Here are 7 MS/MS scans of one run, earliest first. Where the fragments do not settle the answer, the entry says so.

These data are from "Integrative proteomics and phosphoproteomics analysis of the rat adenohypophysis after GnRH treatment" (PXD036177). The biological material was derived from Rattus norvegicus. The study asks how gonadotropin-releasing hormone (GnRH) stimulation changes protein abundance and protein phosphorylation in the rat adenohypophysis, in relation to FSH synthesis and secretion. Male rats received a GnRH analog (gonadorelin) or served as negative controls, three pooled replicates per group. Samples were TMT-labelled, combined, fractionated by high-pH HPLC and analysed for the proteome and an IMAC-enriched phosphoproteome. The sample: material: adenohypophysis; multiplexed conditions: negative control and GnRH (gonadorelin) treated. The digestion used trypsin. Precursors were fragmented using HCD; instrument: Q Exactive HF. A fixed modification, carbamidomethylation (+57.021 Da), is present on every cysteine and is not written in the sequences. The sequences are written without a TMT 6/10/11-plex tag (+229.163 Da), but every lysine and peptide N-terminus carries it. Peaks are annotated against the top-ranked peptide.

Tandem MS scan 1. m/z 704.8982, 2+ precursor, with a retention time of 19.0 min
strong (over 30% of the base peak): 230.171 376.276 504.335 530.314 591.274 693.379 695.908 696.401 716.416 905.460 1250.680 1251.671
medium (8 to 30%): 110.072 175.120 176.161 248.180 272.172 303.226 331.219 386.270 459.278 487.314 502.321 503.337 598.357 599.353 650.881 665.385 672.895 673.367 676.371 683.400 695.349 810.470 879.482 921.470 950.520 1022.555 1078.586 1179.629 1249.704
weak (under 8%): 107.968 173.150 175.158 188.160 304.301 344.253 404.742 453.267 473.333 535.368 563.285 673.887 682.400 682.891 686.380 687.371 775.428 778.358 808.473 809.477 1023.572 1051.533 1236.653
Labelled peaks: 376.276 = y1 +K, 504.335 = y2 +Q, 716.416 = y4 +PD, 879.482 = y5 +Y, 950.520 = y6 +A, 1078.586 = y7 +Q, 331.219 = b1 +T, 459.278 = b2 +Q, 530.314 = b3 +A, 693.379 = b4 +Y, 905.460 = b6 +PD, 487.314 = y2-NH3, 303.226 = a1, 502.321 = a3, 665.385 = a4, 230.171 = intact tag
Best hit: TQAYPDQK (99%)

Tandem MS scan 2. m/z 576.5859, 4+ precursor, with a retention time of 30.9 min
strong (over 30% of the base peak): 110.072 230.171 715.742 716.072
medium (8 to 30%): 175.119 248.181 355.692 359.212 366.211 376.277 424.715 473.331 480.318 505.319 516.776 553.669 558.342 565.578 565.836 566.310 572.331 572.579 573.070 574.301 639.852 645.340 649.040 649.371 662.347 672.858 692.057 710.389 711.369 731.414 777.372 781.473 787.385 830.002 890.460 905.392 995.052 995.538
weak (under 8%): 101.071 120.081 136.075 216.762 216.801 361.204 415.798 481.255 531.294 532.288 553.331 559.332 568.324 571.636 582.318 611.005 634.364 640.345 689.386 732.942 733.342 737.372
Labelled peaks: 376.277 = y1 +K, 473.331 = y2 +P, 415.798 = y3^2 +K, 480.318 = y4^2 +E, 732.942 = y8^2, 781.473 = y9^2 +P, 830.002 = y10^2 +P, 553.669 = y10^3, 649.040 = y13^3 +ATN, 359.212 = b1 +E, 531.294 = b3 +AT, 645.340 = b4 +N, 572.331 = p-NH3^4, 101.071 = Imm-Q, 230.171 = intact tag, 572.579 = p-NH3^4 isotope, 649.371 = y13^3 isotope
Best hit: EATNPPIIQEEKPK plus a sodium ion in place of a proton (+21.982 Da), site not determined (90%)

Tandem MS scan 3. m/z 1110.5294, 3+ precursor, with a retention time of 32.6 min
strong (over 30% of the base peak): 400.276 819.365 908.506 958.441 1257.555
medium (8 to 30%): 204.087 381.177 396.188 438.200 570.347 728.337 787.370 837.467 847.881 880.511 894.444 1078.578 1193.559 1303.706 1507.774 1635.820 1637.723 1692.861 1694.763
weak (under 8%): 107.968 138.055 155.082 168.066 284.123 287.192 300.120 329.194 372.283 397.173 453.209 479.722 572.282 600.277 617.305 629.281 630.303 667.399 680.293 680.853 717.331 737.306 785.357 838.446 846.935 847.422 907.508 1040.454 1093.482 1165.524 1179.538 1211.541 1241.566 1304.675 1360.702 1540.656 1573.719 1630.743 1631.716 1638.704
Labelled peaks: 329.194 = y3 +GPR, 630.303 = y6 +GPM[+15.9949], 717.331 = y7 +S, 958.441 = y10 +P[+15.9949]GA, 479.722 = y10^2, 1257.555 = y13 +P[+15.9949]GE, 629.281 = y13^2, 1540.656 = y16 +PGE, 1637.723 = y17 +P, 819.365 = y17^2, 1694.763 = y18 +G, 847.881 = y18^2, 1211.541 = y25^2, 287.192 = b1 +G, 400.276 = b2 +L, 570.347 = b4 +P[+15.9949]G, 667.399 = b5 +P, 837.467 = b7 +P[+15.9949]G, 908.506 = b8 +A, 1078.578 = b10 +P[+15.9949]G, 1360.702 = b13 +PQG, 1507.774 = b14 +F, 1635.820 = b15 +Q, 1692.861 = b16 +G, 894.444 = y10-CH4SO, 1193.559 = y13-CH4SO, 1573.719 = y17-CH4SO, 787.370 = y17-CH4SO^2, 1630.743 = y18-CH4SO, 1179.538 = y25-CH4SO^2, 372.283 = a2, 880.511 = a8, 155.082 = int. GP, 284.123 = int. PGE, 300.120 = int. GEP[+15.9949], 381.177 = int. P[+15.9949]GPP[+15.9949], 396.188 = int. P[+15.9949]GPQ, 397.173 = int. PGEP[+15.9949], 438.200 = int. P[+15.9949]GPP[+15.9949]G, 453.209 = int. P[+15.9949]GPQG, 600.277 = int. P[+15.9949]GPQGF
Best hit: GLP[+15.9949]GPP[+15.9949]GAP[+15.9949]GPQGFQGPPGEP[+15.9949]GEP[+15.9949]GASGPM[+15.9949]GPR (65%); alternatively GLP[+15.9949]GPP[+15.9949]GAP[+15.9949]GPQGFQGPPGEP[+15.9949]GEP[+15.9949]GASGP[+15.9949]MGPR (5%)

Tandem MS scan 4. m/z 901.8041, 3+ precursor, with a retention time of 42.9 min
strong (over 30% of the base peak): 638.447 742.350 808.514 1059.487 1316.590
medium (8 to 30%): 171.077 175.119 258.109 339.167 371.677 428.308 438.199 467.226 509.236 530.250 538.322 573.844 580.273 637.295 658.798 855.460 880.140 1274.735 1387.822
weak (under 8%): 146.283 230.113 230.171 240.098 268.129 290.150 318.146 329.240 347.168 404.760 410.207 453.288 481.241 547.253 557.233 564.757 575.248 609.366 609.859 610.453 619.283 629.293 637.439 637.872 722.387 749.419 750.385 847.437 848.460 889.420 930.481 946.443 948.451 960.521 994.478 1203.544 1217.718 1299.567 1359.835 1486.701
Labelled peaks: 175.119 = y1 +R, 290.150 = y2 +D, 347.168 = y3 +G, 742.350 = y7, 371.677 = y7^2, 889.420 = y8 +F, 946.443 = y9 +G, 1059.487 = y10 +P[+15.9949], 530.250 = y10^2, 1203.544 = y12 +GS, 1316.590 = y13 +P[+15.9949], 658.798 = y13^2, 1486.701 = y15 +GL, 948.451 = y20^2, 329.240 = b1 +V, 428.308 = b2 +V, 638.447 = b4 +PL, 808.514 = b6 +P[+15.9949]G, 1217.718 = b11, 1274.735 = b12 +G, 1387.822 = b13 +L, 564.757 = y11-H2O^2, 1299.567 = y13-NH3, 610.453 = a4, 171.077 = int. P[+15.9949]G, 240.098 = int. P[+15.9949]GS-H2O, 258.109 = int. P[+15.9949]GS, 268.129 = int. P[+15.9949]GP, 318.146 = int. P[+15.9949]GF, 339.167 = int. PP[+15.9949]GA, 410.207 = int. PP[+15.9949]GAA, 438.199 = int. P[+15.9949]GPP[+15.9949]G, 467.226 = int. PP[+15.9949]GAAG, 509.236 = int. P[+15.9949]GPP[+15.9949]GA, 575.248 = int. P[+15.9949]GSP[+15.9949]GF, 230.171 = intact tag
Best hit: VVPLP[+15.9949]GPP[+15.9949]GAAGLP[+15.9949]GSP[+15.9949]GFP[+15.9949]GPQGDR (70%)

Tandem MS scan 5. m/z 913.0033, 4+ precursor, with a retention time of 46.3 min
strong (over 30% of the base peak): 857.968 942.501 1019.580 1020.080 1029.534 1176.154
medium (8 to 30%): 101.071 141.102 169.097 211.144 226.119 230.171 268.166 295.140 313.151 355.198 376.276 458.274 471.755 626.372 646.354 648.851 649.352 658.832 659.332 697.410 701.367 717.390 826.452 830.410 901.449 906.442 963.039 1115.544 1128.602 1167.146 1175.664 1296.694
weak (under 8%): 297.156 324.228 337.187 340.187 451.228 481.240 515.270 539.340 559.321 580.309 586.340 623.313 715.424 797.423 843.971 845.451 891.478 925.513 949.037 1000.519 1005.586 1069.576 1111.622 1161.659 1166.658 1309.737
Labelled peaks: 458.274 = y4, 559.321 = y5 +T, 646.354 = y6 +S, 717.390 = y7 +A, 845.451 = y8 +Q, 942.501 = y9 +P, 471.755 = y9^2, 1029.534 = y10 +S, 515.270 = y10^2, 1128.602 = y11 +V, 1296.694 = y13 +PA, 648.851 = y13^2, 586.340 = b3 +LQD, 701.367 = b4 +D, 830.410 = b5 +E, 901.449 = b6 +A, 1000.519 = b7 +V, 1115.544 = b8 +D, 857.968 = b11^2 +IEK, 963.039 = b13^2 +PL, 1019.580 = b14^2 +L, 1111.622 = b16^2 +PS, 1167.146 = b17-NH3^2, 141.102 = int. PA-CO, 169.097 = int. PA, 211.144 = int. PL, 226.119 = int. QP, 268.166 = int. PAV, 295.140 = int. PSQ-H2O, 297.156 = int. QPA, 313.151 = int. PSQ, 324.228 = int. PLL, 355.198 = int. PAVS, 481.240 = int. PSQPA, 580.309 = int. PSQPAV, 715.424 = int. DIEK, 101.071 = Imm-Q, 230.171 = intact tag, 649.352 = y13^2 isotope, 1020.080 = b14^2 isotope
Best hit: LQDDEAVDIEKPLLPSQPAVSPQASTPVSR via the M+3 peak (98%)

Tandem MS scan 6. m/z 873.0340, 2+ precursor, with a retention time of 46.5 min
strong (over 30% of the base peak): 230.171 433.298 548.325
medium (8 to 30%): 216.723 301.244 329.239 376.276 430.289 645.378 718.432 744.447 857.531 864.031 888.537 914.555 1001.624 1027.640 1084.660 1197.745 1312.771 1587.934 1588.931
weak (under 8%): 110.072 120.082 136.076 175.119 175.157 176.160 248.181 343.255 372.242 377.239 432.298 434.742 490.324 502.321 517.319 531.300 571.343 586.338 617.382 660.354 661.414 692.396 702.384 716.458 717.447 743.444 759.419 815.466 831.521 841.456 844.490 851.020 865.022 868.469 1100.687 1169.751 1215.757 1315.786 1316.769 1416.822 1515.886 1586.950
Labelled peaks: 376.276 = y1 +K, 433.298 = y2 +G, 548.325 = y3 +N[+0.9840], 661.414 = y4 +I, 718.432 = y5 +G, 831.521 = y6 +L, 888.537 = y7 +G, 1001.624 = y8 +L, 1100.687 = y9 +V, 1315.786 = y11 +SQ, 1416.822 = y12 +T, 329.239 = b1 +V, 430.289 = b2 +T, 517.319 = b3 +S, 645.378 = b4 +Q, 744.447 = b5 +V, 857.531 = b6 +L, 914.555 = b7 +G, 1027.640 = b8 +L, 1084.660 = b9 +G, 1197.745 = b10 +I, 1312.771 = b11 +N[+0.9840], 531.300 = y3-NH3, 301.244 = a1, 617.382 = a4, 1169.751 = a10, 864.031 = p-H2O^2, 230.171 = intact tag
Best hit: VTSQVLGLGIN[+0.9840]GK (99%)

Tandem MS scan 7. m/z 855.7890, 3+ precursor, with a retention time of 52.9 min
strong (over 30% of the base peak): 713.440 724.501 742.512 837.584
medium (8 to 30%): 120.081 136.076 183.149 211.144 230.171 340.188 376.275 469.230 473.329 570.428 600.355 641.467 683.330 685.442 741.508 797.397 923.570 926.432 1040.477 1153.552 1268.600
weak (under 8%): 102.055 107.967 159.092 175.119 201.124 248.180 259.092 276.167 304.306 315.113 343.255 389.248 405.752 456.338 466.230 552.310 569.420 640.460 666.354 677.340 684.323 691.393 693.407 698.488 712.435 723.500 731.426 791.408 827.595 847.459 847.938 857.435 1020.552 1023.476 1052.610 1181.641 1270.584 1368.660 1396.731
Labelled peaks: 175.119 = y1 +R, 276.167 = y2 +T, 389.248 = y3 +L, 552.310 = y4 +Y, 666.354 = y5 +N, 797.397 = y6 +M, 926.432 = y7 +E, 1040.477 = y8 +N, 1153.552 = y9 +L, 1268.600 = y10 +D, 684.323 = y11^2 +V, 600.355 = b4, 713.440 = b5 +I, 1023.476 = y8-NH3, 685.442 = a5, 102.055 = Imm-E, 136.076 = Imm-Y, 230.171 = intact tag
Best hit: AELGIP[+15.9949]LEEVDLNEMNYLTR via the M+1 peak (85%)